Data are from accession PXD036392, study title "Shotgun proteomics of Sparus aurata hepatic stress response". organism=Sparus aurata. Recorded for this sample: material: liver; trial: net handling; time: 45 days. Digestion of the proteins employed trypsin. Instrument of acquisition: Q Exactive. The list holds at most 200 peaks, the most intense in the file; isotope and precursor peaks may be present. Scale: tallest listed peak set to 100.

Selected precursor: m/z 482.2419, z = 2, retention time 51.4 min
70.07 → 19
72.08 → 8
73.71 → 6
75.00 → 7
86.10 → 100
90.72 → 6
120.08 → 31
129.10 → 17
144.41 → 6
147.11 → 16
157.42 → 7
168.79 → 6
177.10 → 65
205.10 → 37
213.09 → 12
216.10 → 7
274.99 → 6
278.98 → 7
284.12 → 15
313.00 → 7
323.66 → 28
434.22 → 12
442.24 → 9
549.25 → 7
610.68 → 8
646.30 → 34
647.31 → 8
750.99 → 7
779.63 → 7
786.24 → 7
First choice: GFLPDASEK
Reliability: very high, 99%
Mods: none
Molecular formula: C43H66N10O15
Calculated monoisotopic mass: 962.4709 Da
Precursor mass error: -1.7 ppm
Explained intensity: 78%
Bond coverage: 5 of 8
Annotated peaks: 147.11 y1, 434.22 y4, 549.25 y5, 646.30 y6, 323.66 y6(2+), 205.10 b2, 129.10 y1-18, 177.10 a2, 213.09 int(PD), 284.12 int(PDA), 70.07 Imm-P, 86.10 Imm-L/I, 120.08 Imm-F, 647.31 y6+i